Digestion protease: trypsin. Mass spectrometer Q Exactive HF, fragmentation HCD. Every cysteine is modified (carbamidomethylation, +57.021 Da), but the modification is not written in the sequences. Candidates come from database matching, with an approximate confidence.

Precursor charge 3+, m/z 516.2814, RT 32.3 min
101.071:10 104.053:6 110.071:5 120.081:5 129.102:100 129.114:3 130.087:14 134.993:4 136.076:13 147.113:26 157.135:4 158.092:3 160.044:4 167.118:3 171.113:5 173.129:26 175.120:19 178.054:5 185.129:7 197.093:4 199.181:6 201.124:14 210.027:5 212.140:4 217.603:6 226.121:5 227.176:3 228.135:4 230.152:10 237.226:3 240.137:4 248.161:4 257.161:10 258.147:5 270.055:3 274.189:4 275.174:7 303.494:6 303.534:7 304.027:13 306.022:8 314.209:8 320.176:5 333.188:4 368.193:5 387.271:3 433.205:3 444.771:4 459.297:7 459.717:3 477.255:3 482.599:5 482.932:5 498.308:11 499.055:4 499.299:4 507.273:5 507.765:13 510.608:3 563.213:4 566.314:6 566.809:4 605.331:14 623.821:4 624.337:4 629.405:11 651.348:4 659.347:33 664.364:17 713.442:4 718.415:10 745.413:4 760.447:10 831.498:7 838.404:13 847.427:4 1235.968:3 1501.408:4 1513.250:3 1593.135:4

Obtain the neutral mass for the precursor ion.
The expression (m/z − 1.00728) × 3 evaluates to 1545.822 Da.

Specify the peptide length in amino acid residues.
The peptide has 14 residues.

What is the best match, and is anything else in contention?
TKADQDKMGIALQK
Match confidence: 0.99
Could also be: n/a

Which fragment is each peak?
147.113 is y1 | 275.174 is y2 | 459.297 is y4 | 629.405 is y6 | 760.447 is y7 | 444.771 is y8^2 | 566.314 is y10^2 | 623.821 is y11^2 | 659.347 is y12^2 | 482.599 is y13^3 | 230.152 is b2 | 459.717 is b8^2 | 129.102 is y1-H2O | 130.087 is y1-NH3 | 257.161 is y2-H2O | 258.147 is y2-NH3 | 212.140 is b2-H2O | 510.608 is precursor-NH3^3 | 101.071 is imm Q | 104.053 is imm M | 482.932 is y13^3+i